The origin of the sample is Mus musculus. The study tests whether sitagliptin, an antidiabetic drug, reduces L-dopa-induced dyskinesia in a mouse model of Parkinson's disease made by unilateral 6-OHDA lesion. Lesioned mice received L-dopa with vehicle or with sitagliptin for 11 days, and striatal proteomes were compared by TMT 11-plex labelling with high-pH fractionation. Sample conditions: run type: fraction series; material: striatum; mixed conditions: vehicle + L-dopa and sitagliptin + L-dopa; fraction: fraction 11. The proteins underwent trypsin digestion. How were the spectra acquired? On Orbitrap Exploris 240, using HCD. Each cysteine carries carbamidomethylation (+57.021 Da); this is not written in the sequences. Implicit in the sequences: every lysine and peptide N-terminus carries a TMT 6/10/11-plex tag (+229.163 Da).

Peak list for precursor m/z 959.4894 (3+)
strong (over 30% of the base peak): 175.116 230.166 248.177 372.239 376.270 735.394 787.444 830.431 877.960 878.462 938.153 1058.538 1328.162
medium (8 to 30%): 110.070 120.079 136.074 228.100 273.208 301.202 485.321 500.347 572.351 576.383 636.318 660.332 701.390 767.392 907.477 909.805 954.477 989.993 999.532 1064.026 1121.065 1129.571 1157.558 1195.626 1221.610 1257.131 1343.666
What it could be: {"AALSEELDAVDTGVGREM(+15.99)ASEVLLR": "very likely"}
Modified residues: oxidation on M18
Formula: C118[13C]4H207N32[15N]O44S
Calculated mass: 2875.4800 Da
Intensity explained: 55%
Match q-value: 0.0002
Source protein: DNA fragmentation factor subunit alpha (Dffa, O54786)
Location: 214-238
Organism: Mus musculus
Measured neutral mass: 2875.446 Da
Assigned peaks: 938.153 [parent-CH4SO³⁺], 735.394 [y14-CH4SO²⁺], 230.166 [tag ion], 175.116 [y1], 830.431 [b6], 372.239 [b2], 1058.538 [b8], 301.202 [b1], 701.390 [b5], 485.321 [b3], 500.347 [y4], 1343.666 [b11], 1129.571 [b9], 767.392 [y14²⁺], 572.351 [b4], 273.208 [a1], 999.532 [y9-CH4SO]